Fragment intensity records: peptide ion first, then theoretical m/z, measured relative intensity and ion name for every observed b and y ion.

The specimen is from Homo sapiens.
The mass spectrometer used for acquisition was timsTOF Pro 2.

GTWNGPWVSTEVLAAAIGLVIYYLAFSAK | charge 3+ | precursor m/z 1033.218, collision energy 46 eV
x=305.18 y=88.4 "y3+"
x=452.25 y=93.0 "y4+"
x=459.20 y=95.4 "b4+"
x=516.22 y=100.0 "b5+"
x=523.29 y=83.7 "y5+"
x=613.27 y=53.5 "b6+"
x=636.37 y=25.6 "y6+"
x=644.37 y=53.5 "y11++"
x=799.35 y=60.5 "b7+"
x=799.43 y=88.4 "y7+"
x=800.46 y=60.5 "y15++"
x=898.42 y=97.7 "b8+"
x=962.50 y=55.8 "y8+"
x=1075.58 y=65.1 "y9+"
x=1174.65 y=27.9 "y10+"
x=1287.73 y=23.3 "y11+"
x=1344.76 y=23.3 "y12+"

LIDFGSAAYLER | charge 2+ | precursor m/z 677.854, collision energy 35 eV
x=342.20 y=72.5 "b3+"
x=546.29 y=31.2 "b5+"
x=580.31 y=42.5 "y4+"
x=651.35 y=100.0 "y5+"
x=722.38 y=65.0 "y6+"
x=775.40 y=28.8 "b8+"
x=809.42 y=27.5 "y7+"
x=866.44 y=16.2 "y8+"
x=1013.51 y=28.8 "y9+"
x=1128.53 y=48.8 "y10+"

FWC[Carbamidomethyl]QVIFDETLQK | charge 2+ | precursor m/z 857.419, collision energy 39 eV
x=275.17 y=19.3 "y2+"
x=334.15 y=100.0 "b2+"
x=388.26 y=37.0 "y3+"
x=489.30 y=29.4 "y4+"
x=494.19 y=35.3 "b3+"
x=618.35 y=24.4 "y5+"
x=622.24 y=97.5 "b4+"
x=721.31 y=54.6 "b5+"
x=733.37 y=41.2 "y6+"
x=834.40 y=47.9 "b6+"
x=880.44 y=63.0 "y7+"
x=981.47 y=22.7 "b7+"
x=993.53 y=48.7 "y8+"
x=1092.59 y=18.5 "y9+"
x=1380.68 y=8.4 "y11+"

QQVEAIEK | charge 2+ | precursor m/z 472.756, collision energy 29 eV
x=276.16 y=67.6 "y2+"
x=356.19 y=70.3 "b3+"
x=389.24 y=71.6 "y3+"
x=460.28 y=100.0 "y4+"
x=556.27 y=56.7 "b5+"
x=589.32 y=62.2 "y5+"
x=688.39 y=85.2 "y6+"
x=816.45 y=59.5 "y7+"

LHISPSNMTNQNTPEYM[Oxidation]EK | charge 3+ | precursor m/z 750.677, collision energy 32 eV
x=364.23 y=26.3 "b3+"
x=375.20 y=64.5 "b7++"
x=406.68 y=34.2 "y6++"
x=451.27 y=40.8 "b4+"
x=457.20 y=57.9 "y7++"
x=491.24 y=29.0 "b9++"
x=548.27 y=51.3 "b10++"
x=612.30 y=51.3 "b11++"
x=635.27 y=51.3 "y10++"
x=635.35 y=48.7 "b6+"
x=669.32 y=72.4 "b12++"
x=719.84 y=100.0 "b13++"
x=749.39 y=57.9 "b7+"
x=812.35 y=55.3 "y6+"
x=913.40 y=34.2 "y7+"
x=1027.44 y=13.2 "y8+"
x=1155.50 y=38.2 "y9+"